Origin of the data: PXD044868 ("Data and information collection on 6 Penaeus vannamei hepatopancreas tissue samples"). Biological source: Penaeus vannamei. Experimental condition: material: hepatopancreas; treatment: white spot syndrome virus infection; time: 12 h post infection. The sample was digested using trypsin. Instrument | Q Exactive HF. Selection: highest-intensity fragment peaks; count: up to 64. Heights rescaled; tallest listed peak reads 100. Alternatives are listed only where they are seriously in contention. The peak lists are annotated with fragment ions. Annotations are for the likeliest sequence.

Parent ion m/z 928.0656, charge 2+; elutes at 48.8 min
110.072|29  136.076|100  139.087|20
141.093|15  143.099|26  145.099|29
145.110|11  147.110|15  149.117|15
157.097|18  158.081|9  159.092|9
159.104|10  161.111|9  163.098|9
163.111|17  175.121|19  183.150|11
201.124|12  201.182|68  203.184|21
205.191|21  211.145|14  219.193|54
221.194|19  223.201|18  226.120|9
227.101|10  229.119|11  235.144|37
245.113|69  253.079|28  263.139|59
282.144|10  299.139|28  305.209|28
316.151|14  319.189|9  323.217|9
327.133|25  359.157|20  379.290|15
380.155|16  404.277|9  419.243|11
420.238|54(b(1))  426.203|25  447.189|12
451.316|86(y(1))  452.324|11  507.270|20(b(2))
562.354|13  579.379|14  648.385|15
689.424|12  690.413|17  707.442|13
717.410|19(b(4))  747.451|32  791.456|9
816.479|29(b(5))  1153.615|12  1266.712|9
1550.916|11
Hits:
* [+304.2054]-DSPLVIQFTVK[+304.2054] (0.90)
Mods: an iTRAQ 8-plex tag on the N-terminus and an iTRAQ 8-plex tag on K11 | Chemical formula: C72[13C]14H143N19[15N]2O23 | Calculated mass: 1854.1076 Da | Precursor error: +4.9 ppm | Intensity explained: 15% | Bonds covered: 5 of 10 | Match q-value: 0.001 | Observed mass: 1854.117 Da